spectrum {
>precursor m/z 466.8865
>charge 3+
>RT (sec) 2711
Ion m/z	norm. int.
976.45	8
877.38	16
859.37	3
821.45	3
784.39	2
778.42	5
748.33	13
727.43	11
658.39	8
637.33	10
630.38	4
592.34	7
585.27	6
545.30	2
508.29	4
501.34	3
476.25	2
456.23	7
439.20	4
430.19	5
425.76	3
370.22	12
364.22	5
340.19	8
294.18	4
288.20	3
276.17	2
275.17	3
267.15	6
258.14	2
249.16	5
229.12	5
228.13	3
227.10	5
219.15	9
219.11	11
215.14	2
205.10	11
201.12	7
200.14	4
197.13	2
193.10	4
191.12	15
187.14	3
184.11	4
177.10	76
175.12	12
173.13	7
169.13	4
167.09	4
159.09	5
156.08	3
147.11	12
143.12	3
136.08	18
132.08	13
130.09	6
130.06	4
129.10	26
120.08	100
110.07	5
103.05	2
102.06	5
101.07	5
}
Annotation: imm(E) 102.06, imm(H) 110.07, imm(F) 120.08, imm(Y) 136.08, y1 175.12, a2 177.10, int(FA-CO) 191.12, int(VE-CO) 201.12, b2 205.10, int(FA) 219.11, int(VE) 229.12, y6-H2O++ 430.19, y6++ 439.20, y3 456.23, y4 585.27, y5 748.33, y6-H2O 859.37, y6 877.38, y7 976.45
Peptide: GFAFVEYESH[+57.0215]R
Match confidence: 70%
Competing matches: none of these (30%)
Neutral mass: 1397.638 Da

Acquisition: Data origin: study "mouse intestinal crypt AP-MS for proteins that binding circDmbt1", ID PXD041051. The biological source of the sample is Mus musculus. Sample conditions: material: intestinal crypt protein extract; treatment: circDmbt1 RNA probe pull-down; extract: biotin RNA probe pull-down eluate. Cleavage enzyme: trypsin. Fragment spectra were generated by HCD and measured on Q Exactive.